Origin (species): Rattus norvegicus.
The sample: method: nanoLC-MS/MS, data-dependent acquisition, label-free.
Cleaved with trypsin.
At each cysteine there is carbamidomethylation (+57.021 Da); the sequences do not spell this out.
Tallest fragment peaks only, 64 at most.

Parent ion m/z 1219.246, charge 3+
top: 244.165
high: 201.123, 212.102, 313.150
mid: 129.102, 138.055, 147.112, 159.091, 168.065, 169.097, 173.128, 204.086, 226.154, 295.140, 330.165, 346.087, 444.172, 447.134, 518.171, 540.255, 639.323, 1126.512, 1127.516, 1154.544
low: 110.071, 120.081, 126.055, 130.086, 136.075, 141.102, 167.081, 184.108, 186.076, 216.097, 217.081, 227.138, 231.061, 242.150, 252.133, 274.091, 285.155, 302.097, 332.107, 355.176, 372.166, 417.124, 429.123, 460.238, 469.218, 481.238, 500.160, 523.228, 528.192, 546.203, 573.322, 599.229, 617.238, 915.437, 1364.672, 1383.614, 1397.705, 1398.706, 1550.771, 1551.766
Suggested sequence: VTDDDAPNTPAWNAVYTVVNDPDHQFTVITDPK
Estimated confidence: 90%
Other candidates: nothing close
PTMs: none
Calculated monoisotopic mass: 3654.7114 Da
Share of listed intensity explained: 61%
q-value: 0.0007
Protein's organism: Rattus norvegicus
Observed mass: 3654.716 Da
Order taken from the database: V1-T2, P7-D21, P22-V28, T30-D31
Matched peaks:
- 110.071: imm H
- 120.081: imm F
- 129.102: y1-H2O
- 130.086: y1-NH3
- 136.075: imm Y
- 147.112: y1
- 159.091: imm W
- 173.128: a2
- 201.123: b2
- 226.154: y2-H2O
- 227.138: y2-NH3
- 244.165: y2
- 285.155: int(NAV)
- 295.140: int(PNT-H2O)
- 302.097: int(DDA)
- 313.150: int(PNT)
- 330.165: int(ITD)
- 332.107: int(TDD)
- 346.087: int(DDD)
- 355.176: int(PAW)
- 372.166: int(AWN)
- 417.124: int(DDDA)
- 447.134: int(TDDD)
- 460.238: y4
- 469.218: int(PAWN)
- 481.238: int(PNTPA)
- 528.192: b5-H2O
- 540.255: int(PAWNA)
- 546.203: b5
- 573.322: y5
- 599.229: b6-H2O
- 617.238: b6
- 639.323: int(PAWNAV)
- 1397.705: y12
- 1398.706: y12 M+1